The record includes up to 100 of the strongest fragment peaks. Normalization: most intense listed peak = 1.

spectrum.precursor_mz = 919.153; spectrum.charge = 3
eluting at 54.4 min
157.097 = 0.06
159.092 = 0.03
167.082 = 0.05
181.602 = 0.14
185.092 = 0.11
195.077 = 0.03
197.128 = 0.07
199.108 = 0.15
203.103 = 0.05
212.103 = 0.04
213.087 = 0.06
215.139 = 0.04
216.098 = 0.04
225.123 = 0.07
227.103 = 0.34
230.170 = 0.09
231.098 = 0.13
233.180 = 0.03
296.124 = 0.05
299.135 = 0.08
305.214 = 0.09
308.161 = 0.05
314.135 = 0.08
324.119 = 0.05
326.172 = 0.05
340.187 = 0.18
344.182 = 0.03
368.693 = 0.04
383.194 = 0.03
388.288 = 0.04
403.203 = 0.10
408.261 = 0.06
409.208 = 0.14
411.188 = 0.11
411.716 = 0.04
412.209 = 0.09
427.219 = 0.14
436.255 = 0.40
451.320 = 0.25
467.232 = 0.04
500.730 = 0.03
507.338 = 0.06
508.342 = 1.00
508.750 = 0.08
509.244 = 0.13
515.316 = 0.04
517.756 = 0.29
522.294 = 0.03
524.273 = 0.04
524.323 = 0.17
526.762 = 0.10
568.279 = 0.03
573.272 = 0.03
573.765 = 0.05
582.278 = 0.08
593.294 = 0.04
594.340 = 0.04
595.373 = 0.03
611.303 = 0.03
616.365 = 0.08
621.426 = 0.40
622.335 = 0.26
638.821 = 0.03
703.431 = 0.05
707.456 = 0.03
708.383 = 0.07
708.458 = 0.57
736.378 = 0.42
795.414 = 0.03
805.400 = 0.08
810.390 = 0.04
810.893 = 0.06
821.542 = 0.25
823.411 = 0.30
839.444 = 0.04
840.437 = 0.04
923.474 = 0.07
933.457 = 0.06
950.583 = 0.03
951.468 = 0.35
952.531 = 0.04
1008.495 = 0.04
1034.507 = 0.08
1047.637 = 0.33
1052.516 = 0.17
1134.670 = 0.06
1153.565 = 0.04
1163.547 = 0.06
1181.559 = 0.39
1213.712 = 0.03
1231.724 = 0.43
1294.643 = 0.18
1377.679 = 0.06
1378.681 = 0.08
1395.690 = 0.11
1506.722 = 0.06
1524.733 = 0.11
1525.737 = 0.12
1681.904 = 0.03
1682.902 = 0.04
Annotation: y1 +K(tmtpro) = 451.32 | y2 +G = 508.34 | y3 +L = 621.43 | y4 +S = 708.46 | y5 +L = 821.54 | y6 +E = 950.58 | y7 +P = 1047.64 | y7++ = 524.32 | y8 +S = 1134.67 | y9 +P = 1231.72 | y9++ = 616.37 | b1 +(tmtpro)-M = 436.26 | b2 +W = 622.34 | b3 +N = 736.38 | b4 +S = 823.41 | b5 +Q = 951.47 | b6 +T = 1052.52 | b7 +E = 1181.56 | b8 +L = 1294.64 | b9 +T = 1395.69 | b10 +E = 1524.73 | y7-H2O++ = 515.32 | y9-H2O = 1213.71 | b4-H2O = 805.40 | b5-H2O = 933.46 | b6-H2O = 1034.51 | b7-H2O = 1163.55 | b9-H2O = 1377.68 | b10-H2O = 1506.72 | a1 = 408.26 | a2 = 594.34 | a3 = 708.38 | a4 = 795.41 | a5 = 923.47 | a7 = 1153.57 | PS-CO internal = 157.10 | PS-H2O internal = 167.08 | PS internal = 185.09 | LT-H2O internal = 197.13 | EP-CO internal = 199.11 | TE-CO internal = 203.10 | TE-H2O internal = 213.09 | LT internal = 215.14 | SQ internal = 216.10 | EP internal = 227.10 | TE internal = 231.10 | EPS-H2O internal = 296.12 | EPS internal = 314.14 | TEL-H2O internal = 326.17 | PEL internal = 340.19 | TEL internal = 344.18 | EPSP internal = 411.19 | SPEL internal = 427.22 | PSPEL internal = 524.27 | PSPELS internal = 611.30 | immonium W = 159.09 | whole tag = 305.21 | b9-H2O iso1 = 1378.68 | b10 iso1 = 1525.74
Candidates:
* (tmtpro)-MWNSQTELTEPSPELSLGK(tmtpro), 99%
Monoisotopic mass: 2754.4395 Da; Intensity explained: 79%; Backbone bonds with an ion: 18 of 18; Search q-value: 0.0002; Source protein: Pseudouridylate synthase PUS7L (Pus7l, Q8CE46); Protein positions: 148-166; Taxon: Mus musculus; Observed mass: 2754.437 Da

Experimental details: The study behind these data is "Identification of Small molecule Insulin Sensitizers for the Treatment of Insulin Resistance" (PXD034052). Sample from Mus musculus. Protein cleavage by trypsin. Fragment spectra were generated by HCD and measured on Orbitrap Eclipse.